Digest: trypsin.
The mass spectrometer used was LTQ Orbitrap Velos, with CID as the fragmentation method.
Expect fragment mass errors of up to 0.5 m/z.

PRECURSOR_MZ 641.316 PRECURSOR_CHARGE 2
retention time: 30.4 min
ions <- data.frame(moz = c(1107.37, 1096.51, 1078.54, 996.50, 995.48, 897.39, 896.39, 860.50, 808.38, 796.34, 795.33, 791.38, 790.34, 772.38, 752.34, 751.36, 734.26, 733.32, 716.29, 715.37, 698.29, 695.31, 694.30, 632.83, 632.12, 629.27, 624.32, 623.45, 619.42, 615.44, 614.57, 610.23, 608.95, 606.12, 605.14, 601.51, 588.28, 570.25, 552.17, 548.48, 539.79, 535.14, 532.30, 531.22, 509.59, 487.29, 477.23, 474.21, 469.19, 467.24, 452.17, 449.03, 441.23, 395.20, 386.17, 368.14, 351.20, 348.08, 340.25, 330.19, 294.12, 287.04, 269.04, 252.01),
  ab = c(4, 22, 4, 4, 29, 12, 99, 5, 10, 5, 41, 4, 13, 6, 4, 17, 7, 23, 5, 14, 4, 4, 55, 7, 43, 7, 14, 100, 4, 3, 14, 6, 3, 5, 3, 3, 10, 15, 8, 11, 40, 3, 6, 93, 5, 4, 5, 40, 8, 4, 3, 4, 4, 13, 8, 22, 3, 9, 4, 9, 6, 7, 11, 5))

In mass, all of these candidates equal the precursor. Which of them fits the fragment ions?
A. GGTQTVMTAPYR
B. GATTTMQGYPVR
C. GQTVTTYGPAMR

Select C (GQTVTTYGPAMR).

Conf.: 0.99
Marked peaks: 474.21 (y4), 531.22 (y5), 694.30 (y6), 795.33 (y7), 896.39 (y8), 995.48 (y9), 1096.51 (y10), 287.04 (b3), 386.17 (b4), 487.29 (b5), 588.28 (b6), 751.36 (b7), 808.38 (b8), 1107.37 (b11), 1078.54 (y10-H2O), 539.79 (y10-H2O++), 269.04 (b3-H2O), 368.14 (b4-H2O), 469.19 (b5-H2O), 570.25 (b6-H2O), 733.32 (b7-H2O), 790.34 (b8-H2O), 632.12 (p-H2O++), 532.30 (y5 M+1), 695.31 (y6 M+1), 752.34 (b7 M+1), 796.34 (y7 M+1), 897.39 (y8 M+1), 996.50 (y9 M+1)